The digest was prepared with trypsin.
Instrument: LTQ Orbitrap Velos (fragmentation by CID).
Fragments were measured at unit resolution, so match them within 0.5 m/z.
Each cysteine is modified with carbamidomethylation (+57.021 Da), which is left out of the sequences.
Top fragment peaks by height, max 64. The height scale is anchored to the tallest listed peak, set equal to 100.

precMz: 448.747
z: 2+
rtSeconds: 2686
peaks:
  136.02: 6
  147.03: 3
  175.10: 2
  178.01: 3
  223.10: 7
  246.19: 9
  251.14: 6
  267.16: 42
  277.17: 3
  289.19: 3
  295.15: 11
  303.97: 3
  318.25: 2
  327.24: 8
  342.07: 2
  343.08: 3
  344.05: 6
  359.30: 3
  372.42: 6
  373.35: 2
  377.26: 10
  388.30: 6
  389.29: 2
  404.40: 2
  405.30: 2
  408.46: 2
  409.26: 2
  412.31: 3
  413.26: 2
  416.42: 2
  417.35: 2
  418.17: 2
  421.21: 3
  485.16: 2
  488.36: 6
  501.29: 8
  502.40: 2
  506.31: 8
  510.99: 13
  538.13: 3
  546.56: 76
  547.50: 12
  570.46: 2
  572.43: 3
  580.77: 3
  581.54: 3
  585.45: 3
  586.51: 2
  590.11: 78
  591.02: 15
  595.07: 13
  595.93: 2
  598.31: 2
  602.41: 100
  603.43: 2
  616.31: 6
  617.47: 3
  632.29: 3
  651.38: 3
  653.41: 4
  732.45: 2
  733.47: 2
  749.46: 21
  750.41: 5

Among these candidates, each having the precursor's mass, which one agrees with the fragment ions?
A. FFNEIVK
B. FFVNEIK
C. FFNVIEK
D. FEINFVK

Candidate A.

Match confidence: 99%
Labelled peaks:
602.41 y5
267.16 a2
749.46 y6
295.15 b2
246.19 y2
488.36 y4
277.17 b2-18
585.45 y5-17
359.30 y3
651.38 b5
733.47 b6-17
603.43 y5+i
409.26 b3